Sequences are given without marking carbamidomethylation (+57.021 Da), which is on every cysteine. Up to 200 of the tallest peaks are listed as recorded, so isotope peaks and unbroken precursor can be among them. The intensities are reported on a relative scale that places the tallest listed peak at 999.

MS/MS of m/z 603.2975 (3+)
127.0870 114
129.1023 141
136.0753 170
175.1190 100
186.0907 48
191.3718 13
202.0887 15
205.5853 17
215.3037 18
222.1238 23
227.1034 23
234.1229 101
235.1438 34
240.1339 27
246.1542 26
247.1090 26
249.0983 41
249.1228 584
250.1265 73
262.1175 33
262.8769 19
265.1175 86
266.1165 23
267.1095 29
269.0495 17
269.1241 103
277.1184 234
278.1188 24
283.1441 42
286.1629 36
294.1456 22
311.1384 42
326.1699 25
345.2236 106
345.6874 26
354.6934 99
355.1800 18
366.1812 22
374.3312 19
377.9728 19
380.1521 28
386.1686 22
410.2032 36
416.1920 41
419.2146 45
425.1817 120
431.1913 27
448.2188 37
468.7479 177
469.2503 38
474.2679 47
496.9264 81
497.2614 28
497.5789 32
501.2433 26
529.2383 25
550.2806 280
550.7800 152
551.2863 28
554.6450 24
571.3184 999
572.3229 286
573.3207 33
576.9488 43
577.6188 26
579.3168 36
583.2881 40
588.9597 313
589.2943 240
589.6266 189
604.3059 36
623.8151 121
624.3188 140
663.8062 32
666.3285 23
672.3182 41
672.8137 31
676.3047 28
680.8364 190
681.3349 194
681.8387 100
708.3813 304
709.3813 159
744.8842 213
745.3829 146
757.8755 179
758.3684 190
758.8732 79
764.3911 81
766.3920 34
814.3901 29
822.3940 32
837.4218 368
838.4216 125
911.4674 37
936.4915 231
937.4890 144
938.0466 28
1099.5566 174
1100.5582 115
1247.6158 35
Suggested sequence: (carb)-FEKNFYVEHPEVAR
Estimated confidence: secure
Lower-ranked matches: nothing close
Error: +1.0 ppm | Bonds covered: 12 of 13 | From protein: Probable ATP-dependent RNA helicase DDX17 (DDX17, Q92841) | Location: 130-143 | Residues the ladder does not order: F1-E2
Peak labels: 136.0753 is imm(Y) | 175.1190 is y1 | 227.1034 is internal-PE | 234.1229 is internal-NF-CO | 246.1542 is y2 | 249.0983 is internal-EH-H2O | 262.1175 is internal-NF | 267.1095 is internal-EH | 283.1441 is internal-FY-CO | 286.1629 is y5++ | 311.1384 is internal-FY | 326.1699 is internal-PEV | 345.2236 is y3 | 345.6874 is y6-H2O++ | 354.6934 is y6++ | 419.2146 is y7++ | 425.1817 is internal-NFY | 431.1913 is b3-NH3 | 448.2188 is b3 | 468.7479 is y8++ | 469.2503 is y8++ isotope | 474.2679 is y4 | 496.9264 is y12+++ | 497.2614 is y12+++ isotope | 529.2383 is internal-YVEH | 550.2806 is y9++ | 550.7800 is y9++ isotope | 551.2863 is y9++ 2nd isotope | 571.3184 is y5 | 572.3229 is y5 isotope | 573.3207 is y5 2nd isotope | 623.8151 is y10++ | 624.3188 is y10++ isotope | 672.3182 is y11-NH3++ | 672.8137 is y11-NH3++ isotope | 680.8364 is y11++ | 681.3349 is y11++ isotope | 681.8387 is y11++ 2nd isotope | 708.3813 is y6 | 709.3813 is y6 isotope | 744.8842 is y12++ | 745.3829 is y12++ isotope | 837.4218 is y7 | 838.4216 is y7 isotope | 936.4915 is y8 | 937.4890 is y8 isotope | 1099.5566 is y9 | 1100.5582 is y9 isotope

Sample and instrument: Source organism: Homo sapiens. Experimental condition: strain: LoVo. The proteins were cleaved with trypsin. How were the ions fragmented? By HCD.